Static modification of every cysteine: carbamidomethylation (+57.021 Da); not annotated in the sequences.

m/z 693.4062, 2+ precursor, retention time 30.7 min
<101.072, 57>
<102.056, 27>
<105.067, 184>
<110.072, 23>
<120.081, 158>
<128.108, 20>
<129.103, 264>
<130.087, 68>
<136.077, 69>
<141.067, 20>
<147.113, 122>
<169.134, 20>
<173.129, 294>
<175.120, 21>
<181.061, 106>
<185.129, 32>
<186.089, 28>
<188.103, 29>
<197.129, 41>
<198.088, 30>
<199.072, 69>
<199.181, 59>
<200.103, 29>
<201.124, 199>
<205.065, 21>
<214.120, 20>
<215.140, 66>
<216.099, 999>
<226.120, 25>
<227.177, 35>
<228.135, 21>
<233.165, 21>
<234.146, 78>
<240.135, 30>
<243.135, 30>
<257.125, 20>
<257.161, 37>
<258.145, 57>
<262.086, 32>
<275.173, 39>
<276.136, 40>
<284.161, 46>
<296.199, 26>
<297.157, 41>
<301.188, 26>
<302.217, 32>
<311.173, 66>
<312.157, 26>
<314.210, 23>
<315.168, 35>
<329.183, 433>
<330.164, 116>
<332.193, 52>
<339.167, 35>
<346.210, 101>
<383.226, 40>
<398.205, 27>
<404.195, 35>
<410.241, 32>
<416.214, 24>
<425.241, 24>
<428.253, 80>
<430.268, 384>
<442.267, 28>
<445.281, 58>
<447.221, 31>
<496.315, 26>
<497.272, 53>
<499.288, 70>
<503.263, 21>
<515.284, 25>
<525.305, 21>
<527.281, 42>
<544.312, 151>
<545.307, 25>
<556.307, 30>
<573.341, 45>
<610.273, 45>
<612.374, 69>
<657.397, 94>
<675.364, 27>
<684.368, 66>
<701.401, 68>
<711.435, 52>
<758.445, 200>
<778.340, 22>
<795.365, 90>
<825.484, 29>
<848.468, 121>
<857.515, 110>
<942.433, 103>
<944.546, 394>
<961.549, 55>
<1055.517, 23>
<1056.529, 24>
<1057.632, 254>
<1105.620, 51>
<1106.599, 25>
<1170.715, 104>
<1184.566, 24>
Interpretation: SQIISVTLNPVSK (0.99)
Error: +3.8 ppm; Intensity explained: 63%; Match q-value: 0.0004; Measured neutral mass: 1384.798 Da; Residues whose order the peaks leave open: S1-Q2, P10-V11
Annotated peaks: 101.072 is Imm-Q, 129.103 is y1-H2O, 130.087 is y1-NH3, 147.113 is y1, 169.134 is int(PV-CO), 173.129 is int(IS-CO), 188.103 is a2, 197.129 is int(PV), 198.088 is b2-H2O, 199.072 is b2-NH3, 199.181 is int(II-CO), 201.124 is int(IS), 215.140 is int(TL), 216.099 is b2, 227.177 is int(II), 228.135 is int(LN), 234.146 is y2, 284.161 is int(PVS), 296.199 is int(IIS-H2O), 301.188 is a3, 311.173 is b3-H2O, 312.157 is b3-NH3, 314.210 is int(IIS), 329.183 is b3, 398.205 is int(NPVS), 425.241 is b4-NH3, 428.253 is int(VTLN), 430.268 is y4, 442.267 is b4, 527.281 is y5-NH3, 544.312 is y5, 657.397 is y6, 758.445 is y7, 857.515 is y8, 944.546 is y9, 1057.632 is y10, 1170.715 is y11

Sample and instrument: Origin (species): Ursus arctos arctos. Digestion: trypsin. The mass spectrometer used was Q Exactive HF, with HCD as the fragmentation method.